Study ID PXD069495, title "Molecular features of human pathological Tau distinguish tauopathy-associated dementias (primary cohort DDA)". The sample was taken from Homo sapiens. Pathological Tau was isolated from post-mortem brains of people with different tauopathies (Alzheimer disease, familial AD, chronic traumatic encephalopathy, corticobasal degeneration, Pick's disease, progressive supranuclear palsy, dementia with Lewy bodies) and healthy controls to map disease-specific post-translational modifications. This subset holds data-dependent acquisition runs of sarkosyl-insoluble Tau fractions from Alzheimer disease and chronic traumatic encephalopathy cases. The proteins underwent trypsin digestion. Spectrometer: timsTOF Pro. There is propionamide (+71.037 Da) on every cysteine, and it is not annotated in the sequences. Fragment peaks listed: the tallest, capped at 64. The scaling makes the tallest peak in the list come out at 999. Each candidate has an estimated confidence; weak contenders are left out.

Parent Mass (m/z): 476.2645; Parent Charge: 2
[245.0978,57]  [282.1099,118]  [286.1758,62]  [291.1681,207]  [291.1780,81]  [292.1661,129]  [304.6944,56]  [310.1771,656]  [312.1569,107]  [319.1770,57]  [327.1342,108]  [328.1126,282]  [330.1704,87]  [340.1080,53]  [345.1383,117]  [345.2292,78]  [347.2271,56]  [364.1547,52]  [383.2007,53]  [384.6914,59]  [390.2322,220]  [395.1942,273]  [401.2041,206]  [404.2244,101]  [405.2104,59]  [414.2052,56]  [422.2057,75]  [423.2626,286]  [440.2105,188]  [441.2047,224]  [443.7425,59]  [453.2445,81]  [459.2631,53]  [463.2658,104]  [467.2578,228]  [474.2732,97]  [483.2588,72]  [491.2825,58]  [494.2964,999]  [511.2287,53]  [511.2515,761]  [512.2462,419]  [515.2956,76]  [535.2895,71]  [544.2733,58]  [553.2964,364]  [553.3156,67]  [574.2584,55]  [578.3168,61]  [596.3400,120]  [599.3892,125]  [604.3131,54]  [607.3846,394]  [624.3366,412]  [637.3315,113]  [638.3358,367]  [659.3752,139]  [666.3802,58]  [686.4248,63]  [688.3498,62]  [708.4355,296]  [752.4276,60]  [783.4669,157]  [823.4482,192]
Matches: {"QDTLALYK": "very strong"}
PTMs: none; Formula: C43H70N10O14; Theoretical neutral mass: 950.5073 Da; Bonds covered: 6 of 7; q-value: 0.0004; Taxon: Homo sapiens; Cleavage: one end was not made by the enzyme; Stretches of unproven order: Y7-K8
Peak labels:
m/z 286.1758: internal-TLA
m/z 292.1661: y2-H2O
m/z 310.1771: y2
m/z 327.1342: b3-H2O
m/z 328.1126: b3-NH3
m/z 345.1383: b3
m/z 401.2041: internal-DTLA
m/z 423.2626: y3
m/z 440.2105: b4-H2O
m/z 441.2047: b4-NH3
m/z 467.2578: parent-H2O^2
m/z 494.2964: y4
m/z 511.2515: b5-H2O
m/z 607.3846: y5
m/z 624.3366: b6-H2O
m/z 708.4355: y6
m/z 823.4482: y7